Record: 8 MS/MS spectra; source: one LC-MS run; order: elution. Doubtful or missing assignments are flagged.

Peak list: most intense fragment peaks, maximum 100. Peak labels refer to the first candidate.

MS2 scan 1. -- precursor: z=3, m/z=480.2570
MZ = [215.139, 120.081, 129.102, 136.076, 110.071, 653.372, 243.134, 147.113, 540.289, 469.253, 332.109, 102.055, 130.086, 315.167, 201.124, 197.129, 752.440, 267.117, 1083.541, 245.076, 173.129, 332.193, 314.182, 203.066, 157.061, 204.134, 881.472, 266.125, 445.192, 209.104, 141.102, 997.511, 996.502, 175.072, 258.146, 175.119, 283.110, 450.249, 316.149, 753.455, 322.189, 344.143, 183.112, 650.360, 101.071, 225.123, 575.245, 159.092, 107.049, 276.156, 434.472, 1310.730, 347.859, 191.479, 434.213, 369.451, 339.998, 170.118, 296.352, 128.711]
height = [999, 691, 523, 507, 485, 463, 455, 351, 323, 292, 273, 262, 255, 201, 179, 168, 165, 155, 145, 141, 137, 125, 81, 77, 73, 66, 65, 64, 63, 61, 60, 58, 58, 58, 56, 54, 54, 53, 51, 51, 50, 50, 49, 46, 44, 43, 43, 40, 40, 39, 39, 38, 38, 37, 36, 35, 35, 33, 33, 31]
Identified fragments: no assignments
Interpretation: none found

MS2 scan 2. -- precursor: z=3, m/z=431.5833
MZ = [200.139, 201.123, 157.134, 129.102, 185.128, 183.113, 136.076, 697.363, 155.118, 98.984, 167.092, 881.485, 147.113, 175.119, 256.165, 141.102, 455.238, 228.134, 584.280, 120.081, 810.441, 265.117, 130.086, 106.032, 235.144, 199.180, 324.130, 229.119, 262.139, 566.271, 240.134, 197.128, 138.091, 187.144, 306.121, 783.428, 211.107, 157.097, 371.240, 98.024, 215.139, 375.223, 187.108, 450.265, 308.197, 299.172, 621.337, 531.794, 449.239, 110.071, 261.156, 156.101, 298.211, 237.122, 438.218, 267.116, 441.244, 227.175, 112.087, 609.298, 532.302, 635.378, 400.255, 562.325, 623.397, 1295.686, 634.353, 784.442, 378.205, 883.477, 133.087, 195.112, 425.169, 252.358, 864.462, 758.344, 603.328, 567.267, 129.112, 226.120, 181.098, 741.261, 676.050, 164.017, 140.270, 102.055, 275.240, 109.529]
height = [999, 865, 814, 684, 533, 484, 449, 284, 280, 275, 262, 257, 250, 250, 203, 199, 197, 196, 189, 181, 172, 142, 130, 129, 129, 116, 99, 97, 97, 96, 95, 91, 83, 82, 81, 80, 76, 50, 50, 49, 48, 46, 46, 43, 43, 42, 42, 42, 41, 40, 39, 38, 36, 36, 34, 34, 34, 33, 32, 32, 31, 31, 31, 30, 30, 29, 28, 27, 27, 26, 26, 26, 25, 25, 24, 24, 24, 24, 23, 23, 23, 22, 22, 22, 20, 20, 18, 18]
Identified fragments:
| m/z | ion |
|---|---|
| 147.113 | y1 +K |
| 261.156 | y2 +N |
| 455.238 | y3 +H(cam) |
| 584.280 | y4 +E |
| 697.363 | y5 +I |
| 810.441 | y6 +L |
| 881.485 | y7 +A |
| 441.244 | y7²⁺ |
| 228.134 | b2 +NL |
| 299.172 | b3 +A |
| 129.102 | y1-H2O |
| 130.086 | y1-NH3 |
| 566.271 | y4-H2O |
| 864.462 | y7-NH3 |
| 211.107 | b2-NH3 |
| 200.139 | a2 |
| 256.165 | internal AIA |
| 298.211 | internal LAI |
| 102.055 | immonium E |
| 110.071 | immonium H |
Interpretation: NLAIALIEH(cam)NK
Confidence in the match: 75%

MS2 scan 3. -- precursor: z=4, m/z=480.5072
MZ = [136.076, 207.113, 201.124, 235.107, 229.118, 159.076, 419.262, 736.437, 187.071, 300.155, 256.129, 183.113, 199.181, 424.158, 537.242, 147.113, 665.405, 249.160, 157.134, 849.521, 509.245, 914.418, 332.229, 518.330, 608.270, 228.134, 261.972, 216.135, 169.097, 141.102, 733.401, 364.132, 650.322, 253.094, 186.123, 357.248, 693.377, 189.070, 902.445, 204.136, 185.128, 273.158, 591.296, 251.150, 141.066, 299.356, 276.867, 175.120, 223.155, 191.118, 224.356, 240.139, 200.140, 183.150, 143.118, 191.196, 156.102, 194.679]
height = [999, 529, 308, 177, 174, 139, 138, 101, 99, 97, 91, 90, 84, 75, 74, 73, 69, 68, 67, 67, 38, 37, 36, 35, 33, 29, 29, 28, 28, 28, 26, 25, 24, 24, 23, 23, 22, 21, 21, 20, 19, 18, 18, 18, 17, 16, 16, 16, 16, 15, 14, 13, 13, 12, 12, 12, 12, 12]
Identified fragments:
| m/z | ion |
|---|---|
| 147.113 | y1 +K |
| 332.229 | y2 +K(cam) |
| 419.262 | y3 +S |
| 518.330 | y4 +V |
| 665.405 | y5 +F |
| 736.437 | y6 +A |
| 849.521 | y7 +I |
| 693.377 | y12²⁺ |
| 235.107 | b2 +AY |
| 207.113 | a2 |
| 157.134 | internal AL-CO |
| 159.076 | internal DA-CO |
| 185.128 | internal AL |
| 187.071 | internal DA |
| 201.124 | internal LD-CO |
| 223.155 | internal HI-CO |
| 229.118 | internal LD |
| 251.150 | internal HI |
| 253.094 | internal DH |
| 273.158 | internal SK(cam) |
| 300.155 | internal LDA |
| 424.158 | internal GNDH |
| 136.076 | immonium Y |
Interpretation: AYLDALGNDHIAFVSK(cam)K
Confidence in the match: 65%
Other contenders: AYLDALGNDHIAFVSKK(cam) 5%
Too few site-determining ions to place the modification firmly.

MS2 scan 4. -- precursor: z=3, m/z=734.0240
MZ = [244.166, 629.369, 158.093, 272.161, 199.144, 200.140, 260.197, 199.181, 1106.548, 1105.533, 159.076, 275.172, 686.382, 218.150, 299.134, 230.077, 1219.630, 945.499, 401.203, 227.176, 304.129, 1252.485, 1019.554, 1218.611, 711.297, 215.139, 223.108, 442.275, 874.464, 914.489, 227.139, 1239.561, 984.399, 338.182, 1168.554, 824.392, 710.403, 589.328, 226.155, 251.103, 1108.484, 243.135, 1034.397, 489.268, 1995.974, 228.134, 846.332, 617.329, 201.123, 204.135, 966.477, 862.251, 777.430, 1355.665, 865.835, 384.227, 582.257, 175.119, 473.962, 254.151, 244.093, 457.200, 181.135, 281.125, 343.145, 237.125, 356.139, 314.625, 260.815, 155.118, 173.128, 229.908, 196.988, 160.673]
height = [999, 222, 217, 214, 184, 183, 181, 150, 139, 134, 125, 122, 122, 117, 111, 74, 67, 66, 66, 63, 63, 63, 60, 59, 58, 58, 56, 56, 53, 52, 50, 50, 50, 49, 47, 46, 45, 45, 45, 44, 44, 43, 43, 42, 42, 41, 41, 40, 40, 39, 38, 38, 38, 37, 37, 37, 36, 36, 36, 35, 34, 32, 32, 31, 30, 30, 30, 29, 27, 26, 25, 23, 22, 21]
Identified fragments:
| m/z | ion |
|---|---|
| 260.197 | y2 +IK |
| 489.268 | y4 +ND |
| 617.329 | y5 +Q |
| 874.464 | y8 +ASV |
| 945.499 | y9 +A |
| 1105.533 | y10 +C(cam) |
| 1218.611 | y11 +L |
| 1355.665 | y12 +H |
| 159.076 | b1 +(cam)-T |
| 272.161 | b2 +L |
| 401.203 | b3 +E |
| 254.151 | b2-H2O |
| 244.166 | a2 |
| 338.182 | internal SHL |
Interpretation: (cam)-TLELDESHLC(cam)AASVQNDIK
Confidence in the match: 90%
Calculated monoisotopic mass: 2199.0478 Da
Protein: Urease accessory protein UreF (ureF, Q9ZMZ6)

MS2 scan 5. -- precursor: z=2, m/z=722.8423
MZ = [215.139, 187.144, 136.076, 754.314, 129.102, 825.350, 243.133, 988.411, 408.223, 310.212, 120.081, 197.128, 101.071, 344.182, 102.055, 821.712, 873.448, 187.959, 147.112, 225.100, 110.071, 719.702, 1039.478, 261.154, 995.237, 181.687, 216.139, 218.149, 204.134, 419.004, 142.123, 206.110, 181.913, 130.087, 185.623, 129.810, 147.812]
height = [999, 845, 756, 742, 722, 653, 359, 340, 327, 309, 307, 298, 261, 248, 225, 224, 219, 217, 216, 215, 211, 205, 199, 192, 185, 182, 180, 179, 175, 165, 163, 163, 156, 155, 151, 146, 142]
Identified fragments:
| m/z | ion |
|---|---|
| 147.112 | y1 +K |
| 204.134 | y2 +G |
| 754.314 | y6 |
| 825.350 | y7 +A |
| 988.411 | y8 +Y |
| 215.139 | b2 +IT |
| 129.102 | y1-H2O |
| 130.087 | y1-NH3 |
| 197.128 | b2-H2O |
| 310.212 | b3-H2O |
| 187.144 | a2 |
| 243.133 | internal LE |
| 344.182 | internal TLE |
| 102.055 | immonium E |
| 120.081 | immonium F |
| 136.076 | immonium Y |
Interpretation: ITLEYAGC(cam)E(cam)FGK
Confidence in the match: 25%
Other contenders: ITLEYAGC(cam)EFGK(cam) 10%
Too few site-determining ions to place the modification firmly.

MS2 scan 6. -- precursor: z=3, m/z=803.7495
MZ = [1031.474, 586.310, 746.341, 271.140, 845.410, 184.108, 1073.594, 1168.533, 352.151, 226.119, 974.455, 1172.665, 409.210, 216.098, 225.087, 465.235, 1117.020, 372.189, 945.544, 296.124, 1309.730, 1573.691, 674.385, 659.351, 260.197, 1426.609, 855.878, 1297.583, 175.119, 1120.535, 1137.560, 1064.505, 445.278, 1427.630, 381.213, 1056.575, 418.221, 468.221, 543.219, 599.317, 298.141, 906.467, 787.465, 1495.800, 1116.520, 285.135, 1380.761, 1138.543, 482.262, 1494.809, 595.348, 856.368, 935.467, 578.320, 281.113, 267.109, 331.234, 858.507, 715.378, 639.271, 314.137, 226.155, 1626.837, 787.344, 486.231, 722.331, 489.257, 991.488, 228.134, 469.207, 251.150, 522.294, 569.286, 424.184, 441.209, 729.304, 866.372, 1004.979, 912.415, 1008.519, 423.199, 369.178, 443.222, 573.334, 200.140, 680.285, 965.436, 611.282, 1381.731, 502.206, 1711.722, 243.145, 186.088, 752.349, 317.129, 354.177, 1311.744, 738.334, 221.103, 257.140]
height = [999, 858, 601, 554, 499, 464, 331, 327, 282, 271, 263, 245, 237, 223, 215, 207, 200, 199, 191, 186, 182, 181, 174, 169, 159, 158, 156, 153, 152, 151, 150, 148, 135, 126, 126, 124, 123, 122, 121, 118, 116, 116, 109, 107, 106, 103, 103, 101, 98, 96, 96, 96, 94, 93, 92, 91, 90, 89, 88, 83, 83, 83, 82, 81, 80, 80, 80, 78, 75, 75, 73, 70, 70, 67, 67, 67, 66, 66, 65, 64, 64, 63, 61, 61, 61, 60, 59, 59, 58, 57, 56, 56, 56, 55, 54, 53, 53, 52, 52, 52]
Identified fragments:
| m/z | ion |
|---|---|
| 260.197 | y2 +LK |
| 331.234 | y3 +A |
| 445.278 | y4 +N |
| 573.334 | y5 +Q |
| 674.385 | y6 +T |
| 787.465 | y7 +L |
| 858.507 | y8 +A |
| 945.544 | y9 +S |
| 1073.594 | y10 +Q |
| 1172.665 | y11 +V |
| 1309.730 | y12 +H |
| 1380.761 | y13 +A |
| 1494.809 | y14 +N |
| 271.140 | b2 +(cam)-VN |
| 372.189 | b3 +T |
| 486.231 | b4 +N |
| 599.317 | b5 +I |
| 1056.575 | y10-NH3 |
| 578.320 | y11-NH3²⁺ |
| 354.177 | b3-H2O |
| 468.221 | b4-H2O |
| 469.207 | b4-NH3 |
| 243.145 | a2 |
| 317.129 | internal NAM |
| 443.222 | internal NTNI |
| 1495.800 | y14+i |
Interpretation: (cam)-VNTNINAMNAHVQSALTQNALK
Confidence in the match: 75%

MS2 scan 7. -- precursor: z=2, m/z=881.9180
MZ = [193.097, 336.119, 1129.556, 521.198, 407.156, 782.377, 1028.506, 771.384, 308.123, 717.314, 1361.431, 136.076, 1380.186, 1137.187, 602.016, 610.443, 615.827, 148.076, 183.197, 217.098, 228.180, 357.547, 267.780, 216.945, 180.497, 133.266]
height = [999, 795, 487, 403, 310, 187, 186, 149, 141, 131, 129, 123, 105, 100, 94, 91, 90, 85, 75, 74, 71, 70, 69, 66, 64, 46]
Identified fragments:
| m/z | ion |
|---|---|
| 782.377 | y7 |
| 1028.506 | y9 +FV |
| 1129.556 | y10 +T |
| 336.119 | b2 +(cam)-YD |
| 407.156 | b3 +A |
| 521.198 | b4 +N |
| 717.314 | b6-H2O |
| 193.097 | a1 |
| 308.123 | a2 |
| 136.076 | immonium Y |
Interpretation: (cam)-YDANITFVSQAAYDK
Confidence in the match: 40%

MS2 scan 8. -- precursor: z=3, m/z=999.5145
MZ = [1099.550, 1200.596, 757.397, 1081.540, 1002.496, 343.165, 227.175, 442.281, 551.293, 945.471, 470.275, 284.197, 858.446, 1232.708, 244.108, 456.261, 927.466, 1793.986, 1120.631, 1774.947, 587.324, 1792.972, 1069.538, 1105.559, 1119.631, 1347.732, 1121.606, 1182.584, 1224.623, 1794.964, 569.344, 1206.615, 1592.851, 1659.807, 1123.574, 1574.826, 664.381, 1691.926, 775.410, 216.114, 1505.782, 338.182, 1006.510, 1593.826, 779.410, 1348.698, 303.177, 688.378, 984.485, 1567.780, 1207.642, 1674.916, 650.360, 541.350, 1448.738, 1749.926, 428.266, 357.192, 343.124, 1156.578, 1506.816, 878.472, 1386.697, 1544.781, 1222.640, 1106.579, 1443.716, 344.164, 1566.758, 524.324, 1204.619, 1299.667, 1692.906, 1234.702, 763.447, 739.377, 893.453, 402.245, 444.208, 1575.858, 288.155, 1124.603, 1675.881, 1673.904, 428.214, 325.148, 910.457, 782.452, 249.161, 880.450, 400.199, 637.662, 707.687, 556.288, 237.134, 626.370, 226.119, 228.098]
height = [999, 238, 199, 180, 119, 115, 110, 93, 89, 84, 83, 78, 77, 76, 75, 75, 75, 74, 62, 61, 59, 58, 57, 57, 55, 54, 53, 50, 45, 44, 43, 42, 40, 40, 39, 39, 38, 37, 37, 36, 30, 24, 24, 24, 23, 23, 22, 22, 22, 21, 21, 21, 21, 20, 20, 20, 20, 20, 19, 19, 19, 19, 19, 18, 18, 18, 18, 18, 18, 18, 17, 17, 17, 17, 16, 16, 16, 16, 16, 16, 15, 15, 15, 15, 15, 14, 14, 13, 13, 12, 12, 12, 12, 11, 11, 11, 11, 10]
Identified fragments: no assignments
Interpretation: unidentified

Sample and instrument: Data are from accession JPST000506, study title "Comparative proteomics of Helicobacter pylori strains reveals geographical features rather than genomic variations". Sample conditions: organism: Helicobacter pylori. Protein digestion was performed with trypsin.